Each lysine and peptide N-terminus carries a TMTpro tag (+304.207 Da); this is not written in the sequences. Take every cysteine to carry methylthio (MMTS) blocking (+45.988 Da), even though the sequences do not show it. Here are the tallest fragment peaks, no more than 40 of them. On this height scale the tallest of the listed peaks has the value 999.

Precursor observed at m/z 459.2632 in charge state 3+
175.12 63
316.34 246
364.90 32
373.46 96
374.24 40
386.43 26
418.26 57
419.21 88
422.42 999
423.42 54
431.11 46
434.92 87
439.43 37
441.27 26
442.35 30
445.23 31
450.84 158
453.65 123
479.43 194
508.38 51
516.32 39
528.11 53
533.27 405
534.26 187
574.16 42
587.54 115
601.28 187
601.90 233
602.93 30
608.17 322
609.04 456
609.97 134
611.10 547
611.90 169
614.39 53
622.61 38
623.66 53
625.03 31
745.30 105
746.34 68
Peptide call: IGRPDNPFR (99%)
Modified residues: only the fixed ones
Molecular formula: C55[13C]7H99N17[15N]2O16
Calculated monoisotopic mass: 1374.7693 Da
Precursor error: -1.1 ppm
Cleavages seen: 5 of 8
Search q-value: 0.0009
Source protein: ALK tyrosine kinase receptor (ALK, Q9UM73)
Organism: Homo sapiens
Observed mass: 1374.768 Da
Order not shown by the fragments: G2-R3, P4-D5, P7-F8
Peak assignments: {"b5^2+": 422.42, "y4": 533.27, "b3^2+ or y5-17^2+": 316.34, "b6^2+": 479.43, "b8^2+": 601.28, "y4 13C": 534.26, "y6": 745.30, "y6^2+": 373.46, "y3": 419.21, "y1": 175.12, "b1": 418.26, "b3-17": 614.39}

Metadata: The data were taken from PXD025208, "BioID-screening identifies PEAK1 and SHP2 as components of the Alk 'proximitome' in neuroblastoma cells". Source species: Homo sapiens. Conditions of this sample: strain: neuroblastoma cell line expressing inducible ALK-BirA*; material: cells; extract: streptavidin pull-down of biotinylated proteins. Digestion protease: trypsin. Instrument and fragmentation method: Orbitrap Fusion Lumos, CID. MS2 resolution: low (0.5 m/z tolerance).